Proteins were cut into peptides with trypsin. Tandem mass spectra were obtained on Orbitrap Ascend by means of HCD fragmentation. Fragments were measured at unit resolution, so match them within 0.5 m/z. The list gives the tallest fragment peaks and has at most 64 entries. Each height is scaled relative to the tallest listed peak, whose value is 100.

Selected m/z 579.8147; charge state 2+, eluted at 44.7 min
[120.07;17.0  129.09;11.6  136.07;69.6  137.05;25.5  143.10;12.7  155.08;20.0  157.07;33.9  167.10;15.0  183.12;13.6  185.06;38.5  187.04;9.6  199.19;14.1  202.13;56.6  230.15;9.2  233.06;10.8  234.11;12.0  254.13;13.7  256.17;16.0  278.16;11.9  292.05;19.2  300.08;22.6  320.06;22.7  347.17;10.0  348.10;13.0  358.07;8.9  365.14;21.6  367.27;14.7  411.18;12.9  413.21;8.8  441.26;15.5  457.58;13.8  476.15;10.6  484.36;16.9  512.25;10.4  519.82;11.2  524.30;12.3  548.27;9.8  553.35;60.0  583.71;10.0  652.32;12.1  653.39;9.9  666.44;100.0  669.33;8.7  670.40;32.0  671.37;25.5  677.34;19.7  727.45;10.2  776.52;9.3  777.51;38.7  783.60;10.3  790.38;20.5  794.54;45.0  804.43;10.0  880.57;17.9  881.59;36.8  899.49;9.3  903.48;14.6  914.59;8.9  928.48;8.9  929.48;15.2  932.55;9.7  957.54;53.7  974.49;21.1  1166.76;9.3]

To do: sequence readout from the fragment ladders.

The precursor sits at m/z 579.8147 with charge 2+, so the neutral mass is 1157.615 Da.

y ladder as read from the C-terminus, with water plus a proton (19.018) as the base:
y 155.08: +136.06 = residues not identified by this step
y 254.13: +99.05 = V
y 367.27: +113.14 = L/I
y 553.35: +186.08 = a gap (could be W, or A + D, or E + G, or S + V, in either order)
y 666.44: +113.09 = L/I
y 794.54: +128.10 = K/Q
y 957.54: +163.00 = Y
From the end of the y ladder to the whole peptide (MH+): 201.08 = a gap (could be N + S, in either order)

b series (read from the N-terminus; start 1.007, a proton):
b2 202.13: +201.12 = a gap (could be N + S, in either order)
b3 365.14: +163.01 = Y

These steps get as far as {201.12}Y(K/Q)L{186.08}LV{136.06}, leaving the gaps open. L is written for L/I.

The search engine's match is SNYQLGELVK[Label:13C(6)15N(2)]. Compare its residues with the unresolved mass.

SN weighs 201.075, for the gap of 201.12.
GE weighs 186.064, for the gap of 186.08.
K[Label:13C(6)15N(2)] weighs 136.109, for the gap of 136.06.
The peptide's calculated mass is 1157.617 Da.

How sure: confident, 99%
Ions assigned: y(6) = 666.44; imm. Y = 136.07; y(5) = 553.35; b(2) = 202.13; y(8) = 957.54; y(7) = 794.54; y(7)-NH3 = 777.51; b(2)-NH3 = 185.06; b(3) = 365.14; y(1) = 155.08; y(3) = 367.27; y(2) = 254.13; b(3)-NH3 = 348.10; b(4)-NH3 = 476.15; b(3)-H2O = 347.17; y(7)-H2O = 776.52